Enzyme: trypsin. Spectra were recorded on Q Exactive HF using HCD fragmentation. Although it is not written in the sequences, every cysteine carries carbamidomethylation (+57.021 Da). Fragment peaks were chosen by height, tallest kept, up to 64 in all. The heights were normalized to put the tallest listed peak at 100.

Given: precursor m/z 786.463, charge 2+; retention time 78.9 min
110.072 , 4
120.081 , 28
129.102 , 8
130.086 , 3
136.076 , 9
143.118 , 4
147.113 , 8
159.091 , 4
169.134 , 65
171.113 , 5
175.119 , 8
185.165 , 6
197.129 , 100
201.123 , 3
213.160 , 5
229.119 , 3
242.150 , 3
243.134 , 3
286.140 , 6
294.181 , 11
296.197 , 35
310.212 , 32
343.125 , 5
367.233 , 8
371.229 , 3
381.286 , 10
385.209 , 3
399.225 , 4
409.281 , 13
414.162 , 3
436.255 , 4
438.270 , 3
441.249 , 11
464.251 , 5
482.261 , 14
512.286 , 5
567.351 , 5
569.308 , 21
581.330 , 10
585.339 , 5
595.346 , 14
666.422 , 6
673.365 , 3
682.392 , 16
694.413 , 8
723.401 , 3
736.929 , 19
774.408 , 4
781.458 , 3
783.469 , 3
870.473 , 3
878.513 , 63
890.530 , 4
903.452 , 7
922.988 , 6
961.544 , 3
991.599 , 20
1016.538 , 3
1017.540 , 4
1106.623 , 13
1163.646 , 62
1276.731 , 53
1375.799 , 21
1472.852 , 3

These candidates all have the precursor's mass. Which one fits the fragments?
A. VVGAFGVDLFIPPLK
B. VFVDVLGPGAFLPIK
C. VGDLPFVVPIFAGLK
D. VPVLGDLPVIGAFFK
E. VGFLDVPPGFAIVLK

The answer is D. Counting the matched b and y ions gives 3 for A, 3 for B, 5 for C, 21 for D and 3 for E.

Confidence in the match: 99%
Fragment ions:
120.081,imm F
129.102,y_1-H2O
130.086,y_1-NH3
143.118,int LG-CO
147.113,y_1
169.134,a_2
171.113,int LG
185.165,int VL-CO
197.129,b_2
201.123,int DL-CO
213.160,int VL
229.119,int DL
242.150,int IGA
286.140,int LGD
294.181,y_2
296.197,b_3
310.212,int PVL
367.233,int PVLG
381.286,a_4
385.209,int VLGD
399.225,int LGDL
409.281,b_4
438.270,int PVIGA
441.249,y_3
482.261,int PVLGD
512.286,y_4
569.308,y_5
581.330,b_6
585.339,int PVIGAF
595.346,int PVLGDL
666.422,a_7
682.392,y_6
694.413,b_7
736.929,y_14^2
781.458,y_7
878.513,y_8
890.530,b_9
991.599,y_9
1106.623,y_10
1163.646,y_11
1276.731,y_12
1375.799,y_13
1472.852,y_14